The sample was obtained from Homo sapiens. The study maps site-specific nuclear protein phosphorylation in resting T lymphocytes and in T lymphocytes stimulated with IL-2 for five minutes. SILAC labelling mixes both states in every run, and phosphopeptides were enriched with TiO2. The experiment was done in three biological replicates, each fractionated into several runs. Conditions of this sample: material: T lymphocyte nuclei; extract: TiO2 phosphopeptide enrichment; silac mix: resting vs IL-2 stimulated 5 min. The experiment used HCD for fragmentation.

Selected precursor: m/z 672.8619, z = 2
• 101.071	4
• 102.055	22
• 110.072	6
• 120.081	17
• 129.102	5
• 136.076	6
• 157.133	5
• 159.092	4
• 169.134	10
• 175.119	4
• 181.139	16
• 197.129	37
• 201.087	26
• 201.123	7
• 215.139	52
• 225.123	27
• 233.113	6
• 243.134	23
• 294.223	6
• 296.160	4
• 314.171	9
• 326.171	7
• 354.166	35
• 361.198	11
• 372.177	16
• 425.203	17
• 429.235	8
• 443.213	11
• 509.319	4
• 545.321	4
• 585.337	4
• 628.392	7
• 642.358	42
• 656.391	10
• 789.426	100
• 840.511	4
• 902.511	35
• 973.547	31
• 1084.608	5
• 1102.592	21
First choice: ELEAIFGRPVVD
Posterior probability: 99%
Monoisotopic mass: 1343.7085 Da
Precursor mass error: +0.5 ppm
Taxon: Homo sapiens
Measured neutral mass: 1343.709 Da
Order not fixed by the main ion series: E1-L2, P9-V10, V11-D12
Annotation: a1 102.055, immonium F 120.081, internal PV-28 169.134, internal PV 197.129, internal EA 201.087, a2 215.139, b2-18 225.123, y2 233.113, b2 243.134, y3-18 314.171, b3-18 354.166, internal FGR 361.198, b3 372.177, b4-18 425.203, y4 429.235, b4 443.213, y5 585.337, y6 642.358, y7 789.426, y8 902.511, y9 973.547, y10 1102.592